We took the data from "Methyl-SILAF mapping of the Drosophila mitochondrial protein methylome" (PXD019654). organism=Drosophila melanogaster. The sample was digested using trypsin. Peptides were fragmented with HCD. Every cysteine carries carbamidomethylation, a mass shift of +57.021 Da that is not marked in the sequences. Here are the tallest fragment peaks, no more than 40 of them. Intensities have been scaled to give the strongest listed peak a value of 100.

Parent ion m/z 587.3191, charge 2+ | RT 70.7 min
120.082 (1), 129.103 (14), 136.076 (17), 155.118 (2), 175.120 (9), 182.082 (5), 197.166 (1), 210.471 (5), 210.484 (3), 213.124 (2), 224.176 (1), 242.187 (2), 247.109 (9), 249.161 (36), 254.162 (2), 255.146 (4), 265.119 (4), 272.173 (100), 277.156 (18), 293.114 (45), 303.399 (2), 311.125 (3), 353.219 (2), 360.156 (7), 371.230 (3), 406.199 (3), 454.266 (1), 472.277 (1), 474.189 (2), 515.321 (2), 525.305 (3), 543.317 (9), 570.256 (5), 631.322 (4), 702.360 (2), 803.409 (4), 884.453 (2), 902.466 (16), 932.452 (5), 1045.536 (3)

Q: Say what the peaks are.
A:
mz,ion
120.08,F immonium
175.12,y1
224.18,b2-H2O
242.19,b2
254.16,y2-H2O
255.15,y2-NH3
272.17,y2
353.22,b3-H2O
360.16,int. PFD
371.23,b3
454.27,b4-H2O
472.28,b4
515.32,a5
525.31,b5-H2O
543.32,b5
631.32,y5
702.36,y6
803.41,y7
884.45,b8-H2O
902.47,b8
932.45,y8
1045.54,y9

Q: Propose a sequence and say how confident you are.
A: KLETAPFDPR [99%]

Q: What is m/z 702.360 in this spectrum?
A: m/z 702.360 is due to y6, that is, the last 6 residues (APFDPR), charge 1+.

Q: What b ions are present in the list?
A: b2, b3, b4, b5 and b8.

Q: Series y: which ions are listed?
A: y1, y2, y5, y6, y7, y8 and y9.

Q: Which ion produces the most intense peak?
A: The signal at m/z 272.173 is annotated y2: the last 2 residues (PR), charge 1+.